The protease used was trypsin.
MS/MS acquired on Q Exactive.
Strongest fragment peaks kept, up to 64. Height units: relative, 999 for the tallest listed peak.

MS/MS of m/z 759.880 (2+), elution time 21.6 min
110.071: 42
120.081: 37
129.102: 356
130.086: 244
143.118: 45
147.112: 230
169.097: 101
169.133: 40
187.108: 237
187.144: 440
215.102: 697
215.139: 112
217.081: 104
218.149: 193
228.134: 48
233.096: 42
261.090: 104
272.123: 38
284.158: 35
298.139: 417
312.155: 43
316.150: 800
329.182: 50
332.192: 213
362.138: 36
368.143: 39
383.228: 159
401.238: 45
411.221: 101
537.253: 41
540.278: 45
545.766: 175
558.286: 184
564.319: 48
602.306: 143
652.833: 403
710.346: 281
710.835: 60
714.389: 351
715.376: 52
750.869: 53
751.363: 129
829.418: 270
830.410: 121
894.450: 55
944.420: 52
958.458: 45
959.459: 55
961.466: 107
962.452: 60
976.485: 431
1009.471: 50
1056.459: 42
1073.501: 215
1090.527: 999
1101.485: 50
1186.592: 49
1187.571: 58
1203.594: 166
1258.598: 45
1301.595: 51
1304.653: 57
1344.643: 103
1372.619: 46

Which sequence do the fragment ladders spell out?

With m/z 759.880 and charge 2+, the precursor has a neutral mass of 1517.745 Da.

y ladder as read from the C-terminus, with water plus a proton (19.018) as the base:
y1 147.112: +128.094 = K
y2 218.149: +71.037 = A
y3 332.192: +114.043 = N
y5 558.286: +226.094 = a gap that could be E + P
y6 714.389: +156.103 = R
y7 829.418: +115.029 = D
y8 976.485: +147.067 = F
y9 1090.527: +114.042 = N
y11 1304.653: +214.126 = a gap that could be L/I + T
Whole peptide (MH+) minus the last y ion: 214.10 = a gap that could be D + V

b ions, from the N-terminus, starting at a proton (1.007):
b2 215.102: +214.095 = a gap that could be D + V
b3 316.150: +101.048 = T
b ion 961.466: +645.316 = a gap of unknown composition
b ion 1187.571: +226.105 = a gap that could be E + P
From the last b ion to the whole peptide (MH+ - H2O): 313.17 = a gap of unknown composition

Across the two ladders, b 316.150 to the complement of y 1090.527: 113.08 = L/I

What the steps support is (214.095 Da)TLNFDR(226.105 Da)NAK; they leave the rest open. L stands for leucine or isoleucine, which have the same mass.

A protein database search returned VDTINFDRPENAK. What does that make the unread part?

The gap of 214.095 is VD, calculated 214.095.
The gap of 226.105 is PE, calculated 226.095.
Its calculated mass is 1517.747 Da, and the precursor gives 1517.745.

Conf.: very high
Peak assignments:
1090.527: y9
316.150: b3
215.102: b2
187.144: int TI-CO
976.485: y8
298.139: b3-H2O
652.833: y11^2+
129.102: y1-H2O
714.389: y6
710.346: y12^2+
829.418: y7
130.086: y1-NH3
187.108: a2
147.112: y1
1073.501: y9-NH3
332.192: y3
218.149: y2
558.286: y5
545.766: y9^2+
602.306: y10^2+
751.363: prec-NH3^2+
215.139: int TI
961.466: b8
217.081: int DT
411.221: b4-H2O
1187.571: b10
1304.653: y11
959.459: y8-NH3
750.869: prec-H2O^2+
329.182: int TIN
1186.592: y10-NH3
228.134: int IN
540.278: y5-H2O
537.253: y9-NH3^2+
120.081: imm(F)